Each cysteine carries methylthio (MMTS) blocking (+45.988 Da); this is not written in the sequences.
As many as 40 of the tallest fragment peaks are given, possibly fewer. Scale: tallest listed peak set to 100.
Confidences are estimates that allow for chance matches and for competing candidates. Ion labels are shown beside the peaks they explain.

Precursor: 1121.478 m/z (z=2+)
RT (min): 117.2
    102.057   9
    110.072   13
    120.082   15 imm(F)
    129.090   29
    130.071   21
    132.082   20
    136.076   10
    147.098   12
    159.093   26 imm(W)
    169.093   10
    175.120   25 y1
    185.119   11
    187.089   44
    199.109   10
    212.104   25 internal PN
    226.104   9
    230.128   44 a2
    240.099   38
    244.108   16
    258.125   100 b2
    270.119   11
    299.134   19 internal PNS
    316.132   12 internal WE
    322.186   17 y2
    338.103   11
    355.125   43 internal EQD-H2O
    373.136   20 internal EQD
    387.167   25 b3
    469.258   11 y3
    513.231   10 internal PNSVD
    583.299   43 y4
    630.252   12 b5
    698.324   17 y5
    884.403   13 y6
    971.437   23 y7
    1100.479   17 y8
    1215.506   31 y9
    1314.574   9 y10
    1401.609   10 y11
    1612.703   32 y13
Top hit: AWEQDPNSVDESWDNFFR, confident
Mods: none
Monoisotopic mass: 2240.9399 Da
Matched intensity: 69%
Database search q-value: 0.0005

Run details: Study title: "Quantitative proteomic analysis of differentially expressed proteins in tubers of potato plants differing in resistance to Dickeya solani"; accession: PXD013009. Organism(s): Solanum tuberosum. Experimental condition: material: tuber tissue. The protease here was trypsin. Instrument of acquisition: Q Exactive.